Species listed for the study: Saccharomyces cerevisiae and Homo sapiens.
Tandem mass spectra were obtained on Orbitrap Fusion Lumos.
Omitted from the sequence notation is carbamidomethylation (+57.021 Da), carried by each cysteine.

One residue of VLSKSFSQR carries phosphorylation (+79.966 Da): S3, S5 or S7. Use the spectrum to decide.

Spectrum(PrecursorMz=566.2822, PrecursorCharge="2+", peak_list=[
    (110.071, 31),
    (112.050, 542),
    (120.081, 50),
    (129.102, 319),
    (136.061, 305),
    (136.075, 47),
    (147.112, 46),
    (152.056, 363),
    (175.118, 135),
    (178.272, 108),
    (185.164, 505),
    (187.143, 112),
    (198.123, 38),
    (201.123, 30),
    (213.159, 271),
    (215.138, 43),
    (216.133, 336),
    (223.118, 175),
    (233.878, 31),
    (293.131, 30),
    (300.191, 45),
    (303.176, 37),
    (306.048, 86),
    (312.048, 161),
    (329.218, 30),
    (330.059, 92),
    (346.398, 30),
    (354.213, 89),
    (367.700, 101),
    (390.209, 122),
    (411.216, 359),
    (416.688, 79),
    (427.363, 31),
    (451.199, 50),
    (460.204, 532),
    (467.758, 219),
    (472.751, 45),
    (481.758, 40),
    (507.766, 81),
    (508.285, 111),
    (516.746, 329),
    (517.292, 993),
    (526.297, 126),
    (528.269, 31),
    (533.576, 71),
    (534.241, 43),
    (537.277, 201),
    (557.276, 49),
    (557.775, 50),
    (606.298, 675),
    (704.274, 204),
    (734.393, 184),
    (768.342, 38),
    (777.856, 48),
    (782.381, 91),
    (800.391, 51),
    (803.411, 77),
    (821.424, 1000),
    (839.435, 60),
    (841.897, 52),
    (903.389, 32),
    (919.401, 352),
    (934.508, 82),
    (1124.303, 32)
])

Site assignment: S5 (VLSKS[Phospho]FSQR). Placement on S5 fits b3 at 300.191, y6²⁺ at 416.688 and y5 at 704.274; placement on S3 does not. S5, not S7, is consistent with y3 at 390.209 and y4 at 537.277.

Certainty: high, 99%
Annotated peaks: 120.081 = imm F, 175.118 = y1, 185.164 = a2, 198.123 = internal SK-H2O, 201.123 = internal LS, 213.159 = b2, 216.133 = internal SK, 300.191 = b3, 303.176 = y2, 329.218 = internal LSK, 367.700 = y6-H3PO4²⁺, 390.209 = y3, 411.216 = y7-H3PO4²⁺, 416.688 = y6²⁺, 451.199 = y7-H2O²⁺, 460.204 = y7²⁺, 467.758 = y8-H3PO4²⁺, 516.746 = y8²⁺, 517.292 = parent-H3PO4²⁺, 537.277 = y4, 557.276 = parent-H2O²⁺, 557.775 = parent-H2O²⁺ 13C, 606.298 = y5-H3PO4, 704.274 = y5, 734.393 = y6-H3PO4, 821.424 = y7-H3PO4, 919.401 = y7, 934.508 = y8-H3PO4